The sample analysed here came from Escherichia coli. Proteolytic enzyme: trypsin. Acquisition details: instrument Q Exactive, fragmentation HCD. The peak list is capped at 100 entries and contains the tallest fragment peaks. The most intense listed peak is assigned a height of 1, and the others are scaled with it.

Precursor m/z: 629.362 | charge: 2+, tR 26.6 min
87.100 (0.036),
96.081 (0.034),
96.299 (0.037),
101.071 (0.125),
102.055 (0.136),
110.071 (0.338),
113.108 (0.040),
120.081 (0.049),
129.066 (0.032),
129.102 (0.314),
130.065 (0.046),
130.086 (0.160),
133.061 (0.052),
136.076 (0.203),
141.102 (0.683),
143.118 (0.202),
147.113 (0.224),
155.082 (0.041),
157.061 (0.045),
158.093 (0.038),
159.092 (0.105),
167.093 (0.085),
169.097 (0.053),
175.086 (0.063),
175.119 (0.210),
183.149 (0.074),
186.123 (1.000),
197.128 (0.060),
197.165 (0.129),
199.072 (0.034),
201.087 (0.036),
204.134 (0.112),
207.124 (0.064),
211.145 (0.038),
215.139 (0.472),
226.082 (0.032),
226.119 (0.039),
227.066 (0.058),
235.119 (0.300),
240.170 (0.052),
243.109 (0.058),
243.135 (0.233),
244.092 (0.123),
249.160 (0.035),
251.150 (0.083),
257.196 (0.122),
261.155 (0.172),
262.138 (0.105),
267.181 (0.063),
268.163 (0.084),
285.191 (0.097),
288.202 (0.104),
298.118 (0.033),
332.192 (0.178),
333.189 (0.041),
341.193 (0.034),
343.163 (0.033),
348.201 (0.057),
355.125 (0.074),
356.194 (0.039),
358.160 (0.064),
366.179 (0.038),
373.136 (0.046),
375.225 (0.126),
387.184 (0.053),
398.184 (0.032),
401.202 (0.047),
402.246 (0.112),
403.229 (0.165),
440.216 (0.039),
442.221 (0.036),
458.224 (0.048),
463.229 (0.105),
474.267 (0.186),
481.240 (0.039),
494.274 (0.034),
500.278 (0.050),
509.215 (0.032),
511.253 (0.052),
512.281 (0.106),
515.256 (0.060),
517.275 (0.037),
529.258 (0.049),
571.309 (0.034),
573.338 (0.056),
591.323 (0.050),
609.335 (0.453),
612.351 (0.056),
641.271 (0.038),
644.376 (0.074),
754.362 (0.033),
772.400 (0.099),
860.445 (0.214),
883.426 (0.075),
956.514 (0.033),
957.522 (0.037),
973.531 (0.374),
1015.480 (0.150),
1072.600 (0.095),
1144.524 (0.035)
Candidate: [Carbamidomethyl]-KVISEAVAAAGGK
Confidence in the match: 0.80
Lower-ranked matches: K[Carbamidomethyl]VISEAVAAAGGK [0.05]
Too few site-determining ions to place the modification firmly.
Protein match: Xanthine dehydrogenase FAD-binding subunit (xdhB, Q8X6C5); Position in protein: 278-290; Precursor neutral mass: 1256.709 Da
Ions assigned (top candidate): {"b1+": 186.123, "y11+": 973.531, "y1-H2O+": 129.102, "y1+": 147.113, "y10+": 860.445, "y6+": 474.267, "y4+": 332.192, "y3+": 261.155, "y5+": 403.229, "y1-NH3+": 130.086, "E immonium": 102.055, "a2+": 257.196, "y2+": 204.134, "b2+": 285.191, "y12+": 1072.600, "b2-NH3+": 268.163, "y8+": 644.376, "b2-H2O+": 267.181, "y7+": 573.338, "internal SEAV": 387.184, "internal ISEA": 401.202}